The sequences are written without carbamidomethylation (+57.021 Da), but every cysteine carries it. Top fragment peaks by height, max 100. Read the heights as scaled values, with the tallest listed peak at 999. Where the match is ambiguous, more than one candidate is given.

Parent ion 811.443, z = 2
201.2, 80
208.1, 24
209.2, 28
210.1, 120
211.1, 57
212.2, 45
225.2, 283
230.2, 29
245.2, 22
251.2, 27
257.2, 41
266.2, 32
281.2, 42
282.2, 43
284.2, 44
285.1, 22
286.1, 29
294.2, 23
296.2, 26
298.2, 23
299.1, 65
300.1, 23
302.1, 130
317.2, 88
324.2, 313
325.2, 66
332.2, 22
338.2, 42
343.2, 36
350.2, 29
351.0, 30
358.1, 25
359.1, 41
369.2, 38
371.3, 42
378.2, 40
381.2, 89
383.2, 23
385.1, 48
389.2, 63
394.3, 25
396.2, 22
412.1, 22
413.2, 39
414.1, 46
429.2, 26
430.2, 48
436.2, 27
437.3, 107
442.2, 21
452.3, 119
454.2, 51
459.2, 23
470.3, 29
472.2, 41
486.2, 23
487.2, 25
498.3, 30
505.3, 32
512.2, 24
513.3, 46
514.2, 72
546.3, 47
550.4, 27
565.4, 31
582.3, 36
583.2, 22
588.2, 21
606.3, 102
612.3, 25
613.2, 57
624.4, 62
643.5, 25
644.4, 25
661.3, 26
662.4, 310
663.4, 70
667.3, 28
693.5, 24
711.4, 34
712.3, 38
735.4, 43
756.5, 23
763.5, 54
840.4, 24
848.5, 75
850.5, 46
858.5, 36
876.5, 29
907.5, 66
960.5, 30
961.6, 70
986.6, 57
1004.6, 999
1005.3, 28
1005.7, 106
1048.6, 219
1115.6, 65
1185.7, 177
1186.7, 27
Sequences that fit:
#1 SHVLHSLLEGFVQR: almost certain, 98%
Mods: none | Formula: C73H116N22O20 | Explained intensity: 23% | Bond coverage: 8 of 13 | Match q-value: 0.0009 | Taxon: Homo sapiens | Neutral mass: 1620.871 Da | Residues the ladder does not order: S1-H2, G10-R14
Fragment matches: 324.2 = b3, 225.2 = b2, 1048.6 = y9, 1185.7 = y10, 437.3 = b4, 606.3 = y5, 848.5 = y7, 961.6 = y8, 735.4 = y6, 1186.7 = y10 iso1, 296.2 = a3, 661.3 = b6, 756.5 = b7-H2O

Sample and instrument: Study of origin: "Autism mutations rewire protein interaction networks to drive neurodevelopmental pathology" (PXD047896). The sample was obtained from Homo sapiens. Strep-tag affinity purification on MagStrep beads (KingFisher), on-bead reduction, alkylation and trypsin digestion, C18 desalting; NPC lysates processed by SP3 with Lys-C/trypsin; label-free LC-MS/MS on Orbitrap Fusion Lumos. Protease: trypsin. Fragmentation method: HCD. Expect fragment mass errors of up to 0.5 m/z.